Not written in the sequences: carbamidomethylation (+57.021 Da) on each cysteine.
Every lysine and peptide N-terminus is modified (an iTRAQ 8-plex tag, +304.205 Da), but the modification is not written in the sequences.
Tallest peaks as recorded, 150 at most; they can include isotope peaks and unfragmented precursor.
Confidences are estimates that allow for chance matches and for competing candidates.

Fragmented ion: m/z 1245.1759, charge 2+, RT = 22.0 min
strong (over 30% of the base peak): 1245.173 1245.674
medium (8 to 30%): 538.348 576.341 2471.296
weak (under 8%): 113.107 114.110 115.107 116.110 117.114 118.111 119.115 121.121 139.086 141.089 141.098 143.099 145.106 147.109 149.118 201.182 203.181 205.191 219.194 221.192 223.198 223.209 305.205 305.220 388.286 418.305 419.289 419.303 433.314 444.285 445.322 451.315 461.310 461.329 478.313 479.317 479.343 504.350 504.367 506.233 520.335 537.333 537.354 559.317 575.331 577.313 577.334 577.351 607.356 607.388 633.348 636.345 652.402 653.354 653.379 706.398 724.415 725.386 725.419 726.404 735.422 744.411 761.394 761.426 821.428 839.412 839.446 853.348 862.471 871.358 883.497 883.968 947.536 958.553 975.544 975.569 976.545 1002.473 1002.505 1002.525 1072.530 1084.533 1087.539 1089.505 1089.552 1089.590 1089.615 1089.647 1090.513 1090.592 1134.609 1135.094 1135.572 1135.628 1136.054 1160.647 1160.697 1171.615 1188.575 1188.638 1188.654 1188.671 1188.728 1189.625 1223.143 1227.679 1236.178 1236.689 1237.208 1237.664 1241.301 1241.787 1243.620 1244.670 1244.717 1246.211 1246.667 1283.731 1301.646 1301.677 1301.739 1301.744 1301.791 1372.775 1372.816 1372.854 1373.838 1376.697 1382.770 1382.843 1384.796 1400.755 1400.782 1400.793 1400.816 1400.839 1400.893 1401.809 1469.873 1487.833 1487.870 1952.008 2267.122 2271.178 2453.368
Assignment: RN(+0.98)GQTLNVLVSYDAN(+0.98)SK (high, 98%)
Modifications: deamidation on N2 and deamidation on N15
Molecular formula: C93[13C]14H177N29[15N]2O36
Matched intensity: 77%
Backbone bonds with an ion: 15 of 16
Residues the ladder does not order: G3-Q4
What each peak is:
451.315  y1
538.348  y2
653.379  y3
724.415  y4
839.446  y5
1002.505  y6
1089.552  y7
1301.677  y9
1400.755  y10
461.310  b1
576.341  b2
761.426  b4
862.471  b5
975.544  b6
1089.590  b7
1188.671  b8
1301.744  b9
1400.816  b10
1487.833  b11
1952.008  b15
520.335  y2-H2O
636.345  y3-NH3
706.398  y4-H2O
821.428  y5-H2O
1072.530  y7-NH3
1382.770  y10-H2O
559.317  b2-NH3
1171.615  b8-NH3
1283.731  b9-H2O
735.422  b11-H2O²⁺
433.314  a1
1372.816  a10
1236.178  precursor-H2O²⁺
1245.173  precursor²⁺
113.107  reporter
114.110  reporter
115.107  reporter
116.110  reporter
117.114  reporter
118.111  reporter
119.115  reporter
121.121  reporter
725.419  y4+i
976.545  b6+i
1236.689  precursor-H2O²⁺+i
1245.674  precursor²⁺+i
1401.809  b10+i

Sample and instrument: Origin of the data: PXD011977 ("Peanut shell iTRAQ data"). This sample is of Arachis hypogaea origin. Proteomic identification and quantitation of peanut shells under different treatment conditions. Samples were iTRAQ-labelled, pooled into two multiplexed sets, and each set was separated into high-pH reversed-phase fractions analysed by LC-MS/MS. Recorded for this sample: run type: fraction series; material: shell; extract: high-pH reversed-phase peptide fraction; itraq channels: mixed treatment conditions. enzyme=trypsin. These spectra were measured on TripleTOF 5600.